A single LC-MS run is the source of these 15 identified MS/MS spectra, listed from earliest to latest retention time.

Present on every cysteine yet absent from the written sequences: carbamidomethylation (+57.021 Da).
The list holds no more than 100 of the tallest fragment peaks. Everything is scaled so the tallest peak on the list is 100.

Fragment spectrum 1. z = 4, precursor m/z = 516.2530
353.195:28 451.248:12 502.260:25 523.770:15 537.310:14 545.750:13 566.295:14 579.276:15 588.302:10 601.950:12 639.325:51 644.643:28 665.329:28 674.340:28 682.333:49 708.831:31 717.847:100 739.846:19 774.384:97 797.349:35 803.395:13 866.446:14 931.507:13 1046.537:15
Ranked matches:
1. QLQVDDSTEDKEHFTAAK (confidence 0.90)
Peaks accounted for:
- 537.31: y5+
- 931.51: y8+
- 1046.54: y9+
- 523.77: y9++
- 682.33: y12++
- 739.85: y13++
- 566.30: b5-H2O+

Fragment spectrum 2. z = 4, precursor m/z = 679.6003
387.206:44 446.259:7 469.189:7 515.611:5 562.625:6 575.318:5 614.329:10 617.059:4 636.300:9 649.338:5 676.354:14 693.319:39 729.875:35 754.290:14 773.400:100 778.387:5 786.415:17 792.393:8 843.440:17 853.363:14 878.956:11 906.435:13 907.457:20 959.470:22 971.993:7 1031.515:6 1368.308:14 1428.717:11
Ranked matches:
1. GSELKVDKKEDTQLNAGEPTEEGIK (confidence 0.90)
Peaks accounted for:
- 446.26: y4+
- 676.35: y6+
- 773.40: y7+
- 387.21: y7++
- 959.47: y9+
- 729.88: b13++
- 786.42: b14++
- 843.44: b15++
- 562.63: b15+++
- 878.96: b16++
- 907.46: b17++
- 971.99: b18++
- 792.39: y15-H2O++

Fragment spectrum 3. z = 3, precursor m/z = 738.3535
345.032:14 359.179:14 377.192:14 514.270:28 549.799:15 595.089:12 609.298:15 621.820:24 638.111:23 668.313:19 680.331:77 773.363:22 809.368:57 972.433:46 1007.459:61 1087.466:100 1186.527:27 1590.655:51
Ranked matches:
1. AKNQLDKNDVDYEATMETK (confidence 0.90)
Peaks accounted for:
- 609.30: y5+
- 680.33: y6+
- 809.37: y7+
- 972.43: y8+
- 1087.47: y9+
- 1186.53: y10+
- 1007.46: y17++
- 514.27: b9++

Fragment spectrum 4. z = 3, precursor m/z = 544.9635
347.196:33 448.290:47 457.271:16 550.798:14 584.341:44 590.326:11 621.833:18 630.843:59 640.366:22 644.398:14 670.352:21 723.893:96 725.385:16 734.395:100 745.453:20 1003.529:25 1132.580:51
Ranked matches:
1. SVSVKEEETVVVAEK (confidence 0.99)
Peaks accounted for:
- 347.20: y3+
- 644.40: y6+
- 745.45: y7+
- 1003.53: y9+
- 1132.58: y10+
- 630.84: y11++
- 723.89: y13++
- 621.83: y11-H2O++

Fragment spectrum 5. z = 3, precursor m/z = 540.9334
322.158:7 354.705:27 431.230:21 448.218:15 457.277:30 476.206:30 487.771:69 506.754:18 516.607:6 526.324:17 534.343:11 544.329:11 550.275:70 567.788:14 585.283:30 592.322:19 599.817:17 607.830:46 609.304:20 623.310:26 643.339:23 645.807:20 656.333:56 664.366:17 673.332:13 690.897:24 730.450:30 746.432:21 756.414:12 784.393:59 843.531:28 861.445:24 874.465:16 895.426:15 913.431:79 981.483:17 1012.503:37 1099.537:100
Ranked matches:
1. SSAYLSVEQACIHR (confidence 0.90)
Peaks accounted for:
- 656.33: y5+
- 784.39: y6+
- 913.43: y7+
- 1012.50: y8+
- 506.75: y8++
- 1099.54: y9+
- 550.28: y9++
- 895.43: y7-H2O+
- 448.22: y7-H2O++

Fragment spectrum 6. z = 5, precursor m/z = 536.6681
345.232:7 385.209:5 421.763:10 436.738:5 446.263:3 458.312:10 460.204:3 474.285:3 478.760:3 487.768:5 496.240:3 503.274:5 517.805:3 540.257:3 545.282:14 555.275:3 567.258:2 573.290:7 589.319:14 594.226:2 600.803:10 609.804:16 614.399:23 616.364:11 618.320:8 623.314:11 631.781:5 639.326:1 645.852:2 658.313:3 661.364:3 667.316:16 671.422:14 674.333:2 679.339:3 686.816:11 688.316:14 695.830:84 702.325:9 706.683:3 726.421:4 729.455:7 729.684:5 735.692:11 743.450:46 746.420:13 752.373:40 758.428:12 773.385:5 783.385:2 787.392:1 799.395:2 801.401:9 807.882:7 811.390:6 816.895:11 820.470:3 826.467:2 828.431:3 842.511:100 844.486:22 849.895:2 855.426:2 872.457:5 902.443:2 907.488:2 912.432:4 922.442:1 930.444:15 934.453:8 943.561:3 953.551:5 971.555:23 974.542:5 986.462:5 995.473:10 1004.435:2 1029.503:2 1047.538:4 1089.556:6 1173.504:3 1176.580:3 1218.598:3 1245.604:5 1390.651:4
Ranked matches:
1. FVDISKEDLELGDEDEVKDREAK (confidence 0.99)
Peaks accounted for:
- 618.32: y5+
- 746.42: y6+
- 974.54: y8+
- 487.77: y8++
- 1089.56: y9+
- 545.28: y9++
- 1218.60: y10+
- 609.80: y10++
- 667.32: y11++
- 1390.65: y12+
- 695.83: y12++
- 752.37: y13++
- 816.90: y14++
- 995.47: y17++
- 706.68: y18+++
- 735.69: y19+++
- 773.39: y20+++
- 934.45: b8+
- 1047.54: b9+
- 1176.58: b10+
- 478.76: y8-H2O++
- 600.80: y10-H2O++
- 658.31: y11-H2O++
- 686.82: y12-H2O++
- 807.88: y14-H2O++
- 922.44: y16-NH3++
- 986.46: y17-H2O++
- 460.20: int SKED

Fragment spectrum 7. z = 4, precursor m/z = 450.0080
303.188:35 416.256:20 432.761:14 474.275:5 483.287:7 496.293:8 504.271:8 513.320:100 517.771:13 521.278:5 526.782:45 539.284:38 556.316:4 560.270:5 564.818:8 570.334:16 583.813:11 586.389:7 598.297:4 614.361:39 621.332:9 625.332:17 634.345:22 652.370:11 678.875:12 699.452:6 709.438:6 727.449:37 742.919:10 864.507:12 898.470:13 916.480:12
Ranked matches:
1. QALKDLYTHLTPIQR (confidence 0.99)
Peaks accounted for:
- 416.26: y3+
- 513.32: y4+
- 614.36: y5+
- 727.45: y6+
- 864.51: y7+
- 432.76: y7++
- 483.29: y8++
- 564.82: y9++
- 678.88: y11++
- 742.92: y12++
- 556.32: b5+
- 496.29: y4-NH3+
- 709.44: y6-H2O+
- 474.28: y8-H2O++
- 539.28: b5-NH3+
- 652.37: b6-NH3+
- 916.48: b8-NH3+
- 526.78: b9-H2O++
- 583.81: b10-NH3++
- 634.35: b11-NH3++

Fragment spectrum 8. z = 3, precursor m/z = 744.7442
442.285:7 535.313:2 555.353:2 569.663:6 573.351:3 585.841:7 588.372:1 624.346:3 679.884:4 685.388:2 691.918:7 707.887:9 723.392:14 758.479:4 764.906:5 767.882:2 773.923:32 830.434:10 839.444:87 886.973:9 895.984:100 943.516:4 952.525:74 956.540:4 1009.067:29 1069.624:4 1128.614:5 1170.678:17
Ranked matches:
1. NTLLIMTSNVGSSVIEKGGRR (confidence 0.90)
Peaks accounted for:
- 573.35: y5+
- 679.88: y13++
- 723.39: y14++
- 773.92: y15++
- 839.44: y16++
- 895.98: y17++
- 952.53: y18++
- 1009.07: y19++
- 555.35: b5+
- 1128.61: y11-NH3+
- 764.91: y15-H2O++
- 830.43: y16-H2O++
- 886.97: y17-H2O++
- 943.52: y18-H2O++

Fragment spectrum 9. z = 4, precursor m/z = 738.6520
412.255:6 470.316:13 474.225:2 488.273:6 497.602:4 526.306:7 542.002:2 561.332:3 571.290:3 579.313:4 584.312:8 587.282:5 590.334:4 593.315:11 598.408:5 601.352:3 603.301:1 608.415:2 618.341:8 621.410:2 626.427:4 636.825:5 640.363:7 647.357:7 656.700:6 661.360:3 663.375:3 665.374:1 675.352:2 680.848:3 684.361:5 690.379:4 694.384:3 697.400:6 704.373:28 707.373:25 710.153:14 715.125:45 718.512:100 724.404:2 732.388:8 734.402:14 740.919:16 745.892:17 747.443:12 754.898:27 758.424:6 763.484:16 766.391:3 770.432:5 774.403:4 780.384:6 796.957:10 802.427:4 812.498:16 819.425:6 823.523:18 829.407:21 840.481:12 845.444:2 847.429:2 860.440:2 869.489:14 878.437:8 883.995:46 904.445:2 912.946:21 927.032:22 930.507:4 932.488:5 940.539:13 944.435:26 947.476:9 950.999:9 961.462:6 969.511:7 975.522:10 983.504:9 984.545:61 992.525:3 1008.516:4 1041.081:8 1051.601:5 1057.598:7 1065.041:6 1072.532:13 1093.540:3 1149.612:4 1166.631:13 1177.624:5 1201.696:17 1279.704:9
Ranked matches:
1. DTRVDLEDKISSLSILDNNPQKPVVR (confidence 0.99)
Peaks accounted for:
- 470.32: y4+
- 598.41: y5+
- 823.52: y7+
- 412.26: y7++
- 1051.60: y9+
- 526.31: y9++
- 1166.63: y10+
- 1279.70: y11+
- 640.36: y11++
- 796.96: y14++
- 840.48: y15++
- 884.00: y16++
- 940.54: y17++
- 587.28: b5+
- 829.41: b7+
- 944.44: b8+
- 1072.53: b9+
- 593.32: b10++
- 636.83: b11++
- 951.00: b17++
- 1065.04: b19++
- 860.44: b23+++
- 1149.61: y10-NH3+
- 584.31: b10-H2O++
- 734.40: prec-NH3++++

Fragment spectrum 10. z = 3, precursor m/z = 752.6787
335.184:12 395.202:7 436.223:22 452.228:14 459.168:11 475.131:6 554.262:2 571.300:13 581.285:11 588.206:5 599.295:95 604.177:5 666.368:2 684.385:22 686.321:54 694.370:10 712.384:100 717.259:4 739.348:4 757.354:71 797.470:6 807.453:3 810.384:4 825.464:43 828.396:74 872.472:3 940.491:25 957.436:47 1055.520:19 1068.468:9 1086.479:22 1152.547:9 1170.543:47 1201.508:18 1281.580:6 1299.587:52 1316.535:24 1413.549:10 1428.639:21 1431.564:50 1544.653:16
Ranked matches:
1. HGSIGFILDDDEEAASYTGMK (confidence 0.98)
Peaks accounted for:
- 436.22: y4+
- 686.32: y6+
- 757.35: y7+
- 828.40: y8+
- 957.44: y9+
- 1086.48: y10+
- 1201.51: y11+
- 1316.54: y12+
- 1431.56: y13+
- 1544.65: y14+
- 395.20: b4+
- 452.23: b5+
- 599.30: b6+
- 712.38: b7+
- 825.46: b8+
- 940.49: b9+
- 1055.52: b10+
- 1170.54: b11+
- 1299.59: b12+
- 1428.64: b13+
- 739.35: y7-H2O+
- 810.38: y8-H2O+
- 1068.47: y10-H2O+
- 1413.55: y13-H2O+
- 581.29: b6-H2O+
- 694.37: b7-H2O+
- 807.45: b8-H2O+
- 1152.55: b11-H2O+
- 1281.58: b12-H2O+
- 571.30: a6+
- 684.39: a7+
- 797.47: a8+
- 475.13: int DDDE

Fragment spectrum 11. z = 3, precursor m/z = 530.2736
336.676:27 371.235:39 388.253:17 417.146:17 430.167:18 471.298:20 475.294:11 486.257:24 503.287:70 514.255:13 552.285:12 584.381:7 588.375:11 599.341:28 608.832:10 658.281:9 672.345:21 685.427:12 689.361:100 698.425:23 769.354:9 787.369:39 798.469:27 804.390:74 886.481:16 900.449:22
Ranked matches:
1. IKELDWDWDQLK (confidence 0.99)
Peaks accounted for:
- 388.25: y3+
- 503.29: y4+
- 689.36: y5+
- 804.39: y6+
- 371.24: b3+
- 599.34: b5+
- 900.45: b7+
- 486.26: y4-NH3+
- 672.35: y5-NH3+
- 336.68: y5-NH3++
- 787.37: y6-NH3+

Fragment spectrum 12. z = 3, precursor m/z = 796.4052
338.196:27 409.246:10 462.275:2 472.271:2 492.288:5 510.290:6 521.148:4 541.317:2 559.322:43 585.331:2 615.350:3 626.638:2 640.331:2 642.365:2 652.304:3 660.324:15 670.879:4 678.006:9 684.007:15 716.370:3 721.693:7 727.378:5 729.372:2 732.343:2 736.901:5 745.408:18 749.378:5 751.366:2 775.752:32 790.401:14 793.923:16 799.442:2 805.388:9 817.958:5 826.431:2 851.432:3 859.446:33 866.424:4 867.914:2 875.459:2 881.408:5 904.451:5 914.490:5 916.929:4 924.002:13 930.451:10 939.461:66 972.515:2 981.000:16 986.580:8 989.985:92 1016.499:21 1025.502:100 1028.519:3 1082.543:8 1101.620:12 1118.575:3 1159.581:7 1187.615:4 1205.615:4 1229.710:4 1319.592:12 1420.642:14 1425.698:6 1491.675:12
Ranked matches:
1. [-17.0265]-QIIATCMNDQKDKLWPMLAK (confidence 0.99)
Peaks accounted for:
- 462.28: y4+
- 559.32: y5+
- 745.41: y6+
- 986.58: y8+
- 1101.62: y9+
- 1229.71: y10+
- 736.90: y12++
- 793.92: y13++
- 859.45: y14++
- 939.46: y15++
- 989.99: y16++
- 1025.50: y17++
- 684.01: y17+++
- 721.69: y18+++
- 409.25: b4+
- 510.29: b5+
- 670.88: y11-NH3++
- 930.45: y15-H2O++
- 1016.50: y17-H2O++
- 492.29: b5-H2O+
- 790.40: prec-H2O+++
- 521.15: int CMND

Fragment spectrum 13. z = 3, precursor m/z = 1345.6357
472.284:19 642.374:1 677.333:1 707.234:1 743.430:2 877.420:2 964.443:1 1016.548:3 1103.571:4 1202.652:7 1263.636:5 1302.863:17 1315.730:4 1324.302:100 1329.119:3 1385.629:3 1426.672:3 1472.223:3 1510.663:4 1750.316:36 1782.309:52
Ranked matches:
1. GKEM[+15.9949]SKAESETGEEGPM[+15.9949]VTESDIQHIVSSWTGIPVEK (confidence 0.90)
Peaks accounted for:
- 472.28: y4+
- 642.37: y6+
- 743.43: y7+
- 1016.55: y9+
- 1103.57: y10+
- 1202.65: y11+
- 1315.73: y12+
- 1263.64: y23++
- 677.33: b6+
- 877.42: b8+
- 964.44: b9+
- 1782.31: b33++
- 1324.30: prec-CH4SO+++

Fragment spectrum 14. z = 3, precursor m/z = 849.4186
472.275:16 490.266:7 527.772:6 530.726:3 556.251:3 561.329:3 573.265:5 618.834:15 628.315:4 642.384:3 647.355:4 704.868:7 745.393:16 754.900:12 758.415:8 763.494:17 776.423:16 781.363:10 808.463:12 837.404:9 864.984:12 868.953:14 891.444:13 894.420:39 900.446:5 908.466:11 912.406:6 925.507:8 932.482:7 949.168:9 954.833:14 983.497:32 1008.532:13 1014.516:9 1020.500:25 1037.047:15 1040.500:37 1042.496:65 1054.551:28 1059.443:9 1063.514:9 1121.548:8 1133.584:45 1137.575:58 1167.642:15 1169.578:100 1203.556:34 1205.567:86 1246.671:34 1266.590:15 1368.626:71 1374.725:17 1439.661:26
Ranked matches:
1. AHPDVFNMM[+15.9949]LQILEDGRLTDSK (confidence 0.95)
Peaks accounted for:
- 776.42: y7+
- 1020.50: y9+
- 1133.58: y10+
- 1246.67: y11+
- 1374.73: y12+
- 1169.58: y20++
- 781.36: b7+
- 912.41: b8+
- 1059.44: b9+
- 758.42: y7-H2O+
- 1137.58: y20-CH4SO++
- 1040.50: b18-NH3++
- 573.27: int PDVFN

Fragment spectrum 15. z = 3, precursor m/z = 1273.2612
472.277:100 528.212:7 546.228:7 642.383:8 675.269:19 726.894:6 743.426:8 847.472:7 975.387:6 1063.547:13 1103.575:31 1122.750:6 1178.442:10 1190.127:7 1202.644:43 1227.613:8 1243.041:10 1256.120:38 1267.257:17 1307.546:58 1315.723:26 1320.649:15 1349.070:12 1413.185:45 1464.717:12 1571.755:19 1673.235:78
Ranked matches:
1. EMSKAESETGEEGPMVTESDIQHIVSSWTGIPVEK (confidence 0.90)
Peaks accounted for:
- 472.28: y4+
- 642.38: y6+
- 743.43: y7+
- 1103.58: y10+
- 1202.64: y11+
- 1315.72: y12+
- 726.89: y13++
- 847.47: y15++
- 1063.55: y19++
- 1413.19: y26++
- 1571.76: y29++
- 1243.04: b23-H2O++
- 1267.26: prec-H2O+++

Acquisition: This sample is of Arabidopsis thaliana origin. Recorded for this sample: material: rosette leaf, StrepTactin affinity eluate. Protease for the digest: trypsin. The spectra were recorded on Q Exactive.